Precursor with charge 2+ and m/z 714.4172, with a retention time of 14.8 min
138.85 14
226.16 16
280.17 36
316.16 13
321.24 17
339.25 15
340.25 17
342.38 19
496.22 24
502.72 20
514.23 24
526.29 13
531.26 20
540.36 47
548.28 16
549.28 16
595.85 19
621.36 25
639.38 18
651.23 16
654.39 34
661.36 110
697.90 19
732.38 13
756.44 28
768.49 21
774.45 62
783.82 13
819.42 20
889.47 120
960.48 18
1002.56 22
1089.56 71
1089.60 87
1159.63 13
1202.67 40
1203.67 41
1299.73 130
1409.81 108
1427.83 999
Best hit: KPISLDILNATSR
Reliability: very high
Modifications: none | Calculated monoisotopic mass: 1426.8144 Da | Matched intensity: 73% | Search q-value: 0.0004 | Neutral mass: 1426.820 Da | Residues whose order the peaks leave open: N9-R13
Fragment ions: internal PISLD (526.29), y5-NH3 (531.26), y5 (548.28), b6 (654.39), y6 (661.36), y7-H2O (756.44), y7 (774.45), y8 (889.47), y9 (1002.56), y10 (1089.60), y11 (1202.67), y11 iso1 (1203.67), y12 (1299.73), precursor (1427.83)

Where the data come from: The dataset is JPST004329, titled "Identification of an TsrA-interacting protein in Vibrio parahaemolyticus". Experimental condition: organism: Vibrio parahaemolyticus; strain: RIMD2210633. Proteins were digested with trypsin.